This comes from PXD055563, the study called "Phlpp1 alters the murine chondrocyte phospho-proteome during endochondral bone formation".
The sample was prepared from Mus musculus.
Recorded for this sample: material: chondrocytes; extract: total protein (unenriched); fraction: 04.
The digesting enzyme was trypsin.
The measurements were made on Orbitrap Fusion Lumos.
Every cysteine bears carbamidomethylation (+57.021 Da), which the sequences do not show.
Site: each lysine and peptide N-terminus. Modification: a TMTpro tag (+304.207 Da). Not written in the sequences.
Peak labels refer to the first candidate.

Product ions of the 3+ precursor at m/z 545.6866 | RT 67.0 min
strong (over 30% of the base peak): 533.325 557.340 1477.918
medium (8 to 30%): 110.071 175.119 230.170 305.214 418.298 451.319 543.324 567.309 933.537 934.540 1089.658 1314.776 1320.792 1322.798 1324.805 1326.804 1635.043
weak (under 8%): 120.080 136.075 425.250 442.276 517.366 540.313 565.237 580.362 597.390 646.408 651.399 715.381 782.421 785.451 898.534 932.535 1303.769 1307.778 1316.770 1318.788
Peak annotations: 175.119 y(1), 305.214 whole tag, 425.250 y(4)-NH3, 442.276 y(4), 543.324 y(5), 597.390 b(5)++, 785.451 y(7), 898.534 y(8), 1635.043 prec
ID: KIIETPGIR - 0.90
Mods: only the fixed ones
Precursor mass error: +0.2 ppm
Bonds covered: 5 of 8
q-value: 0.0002
From protein: Leucine-rich PPR motif-containing protein, mitochondrial (Lrpprc, Q6PB66)
Location: 908-916
Species: Mus musculus
Observed mass: 1634.038 Da
Order not shown by the fragments: I3-E4, P6-I8